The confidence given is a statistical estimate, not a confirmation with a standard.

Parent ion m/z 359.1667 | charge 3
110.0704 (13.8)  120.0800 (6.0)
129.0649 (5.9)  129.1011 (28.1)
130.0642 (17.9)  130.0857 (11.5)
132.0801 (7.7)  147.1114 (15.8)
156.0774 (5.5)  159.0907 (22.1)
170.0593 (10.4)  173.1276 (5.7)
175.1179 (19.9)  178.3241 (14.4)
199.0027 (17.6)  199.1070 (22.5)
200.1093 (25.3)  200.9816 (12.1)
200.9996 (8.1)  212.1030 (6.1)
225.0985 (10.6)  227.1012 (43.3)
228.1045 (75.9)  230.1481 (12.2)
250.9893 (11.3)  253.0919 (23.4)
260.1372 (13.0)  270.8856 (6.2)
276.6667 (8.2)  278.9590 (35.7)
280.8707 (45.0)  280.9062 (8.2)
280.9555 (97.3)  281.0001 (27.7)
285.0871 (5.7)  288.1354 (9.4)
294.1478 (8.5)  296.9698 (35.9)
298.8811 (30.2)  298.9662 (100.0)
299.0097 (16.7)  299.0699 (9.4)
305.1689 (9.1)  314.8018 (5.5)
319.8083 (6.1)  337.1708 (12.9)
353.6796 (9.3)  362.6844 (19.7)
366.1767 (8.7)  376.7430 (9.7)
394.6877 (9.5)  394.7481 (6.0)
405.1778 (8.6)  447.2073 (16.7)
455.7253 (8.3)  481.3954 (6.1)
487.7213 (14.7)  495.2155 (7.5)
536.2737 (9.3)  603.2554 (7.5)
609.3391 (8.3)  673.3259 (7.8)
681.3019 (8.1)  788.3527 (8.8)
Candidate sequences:
1. TWDHLEM[Oxidation]K | high
Mods: oxidation on M7
Chemical formula: C47H70N12O15S
Calculated monoisotopic mass: 1074.4804 Da
Mass error: -2.0 ppm
Cleavages seen: 7 of 7
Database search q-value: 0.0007
Source protein: 40S ribosomal protein s20 (FGENESH: predicted gene_11.321, A0A061B3U3)
Location: 81-88
Taxon: Rhodotorula toruloides
Residues whose order the peaks leave open: none
Marked peaks: 147.1114 (y1), 294.1478 (y2), 212.1030 (y3++), 536.2737 (y4), 673.3259 (y5), 337.1708 (y5++), 788.3527 (y6), 394.6877 (y6++), 487.7213 (y7++), 288.1354 (b2), 129.1011 (y1-H2O), 130.0857 (y1-NH3), 230.1481 (y2-CH4SO), 405.1778 (y3-H2O), 609.3391 (y5-CH4SO), 305.1689 (y5-CH4SO++), 362.6844 (y6-CH4SO++), 455.7253 (y7-CH4SO++), 260.1372 (a2), 110.0704 (Imm-H), 159.0907 (Imm-W)

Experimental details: Species listed for the study: Yarrowia lipolytica and Rhodotorula toruloides. The sample: strain: IFO0880; material: cells; method: label-free data-dependent acquisition, Orbitrap Fusion Lumos. Protein cleavage by trypsin. Fragmentation method: HCD.